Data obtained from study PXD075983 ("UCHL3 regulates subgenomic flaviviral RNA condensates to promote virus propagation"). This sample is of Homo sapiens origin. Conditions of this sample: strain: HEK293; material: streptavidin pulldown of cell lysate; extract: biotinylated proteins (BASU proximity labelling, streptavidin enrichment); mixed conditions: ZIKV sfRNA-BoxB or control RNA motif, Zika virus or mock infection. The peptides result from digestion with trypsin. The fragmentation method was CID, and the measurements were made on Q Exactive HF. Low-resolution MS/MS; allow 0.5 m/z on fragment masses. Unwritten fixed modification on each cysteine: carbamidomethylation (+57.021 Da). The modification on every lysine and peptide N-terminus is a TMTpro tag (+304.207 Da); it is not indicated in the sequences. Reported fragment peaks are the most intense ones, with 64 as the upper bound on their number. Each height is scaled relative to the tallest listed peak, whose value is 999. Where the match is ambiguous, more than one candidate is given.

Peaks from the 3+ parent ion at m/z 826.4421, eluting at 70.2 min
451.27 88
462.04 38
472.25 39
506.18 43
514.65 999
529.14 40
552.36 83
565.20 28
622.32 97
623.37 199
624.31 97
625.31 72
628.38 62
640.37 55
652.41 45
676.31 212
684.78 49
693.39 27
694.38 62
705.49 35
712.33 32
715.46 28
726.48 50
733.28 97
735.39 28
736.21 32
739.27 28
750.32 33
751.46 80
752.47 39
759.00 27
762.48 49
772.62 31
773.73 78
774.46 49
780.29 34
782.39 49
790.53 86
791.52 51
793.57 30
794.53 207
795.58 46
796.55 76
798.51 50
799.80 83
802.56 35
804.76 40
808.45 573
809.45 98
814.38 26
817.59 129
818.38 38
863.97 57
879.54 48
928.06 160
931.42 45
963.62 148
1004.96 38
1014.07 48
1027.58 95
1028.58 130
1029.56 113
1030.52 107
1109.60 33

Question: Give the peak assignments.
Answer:
y1	451.27
b7^2	514.65
y2	552.36
y3	623.37
y3 13C	624.31
b10-NH3^2 or b10-H2O^2	676.31
b11^2	735.39
y4	751.46
y4 13C	752.47
b12^2	799.80
b13^2	863.97
y5	879.54
b14^2	928.06
b6	931.42
b15^2	963.62
b16^2	1014.07
b7	1028.58
y7	1109.60

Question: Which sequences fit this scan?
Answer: HGEDSTPQVLTEQQATK (prob. 0.99)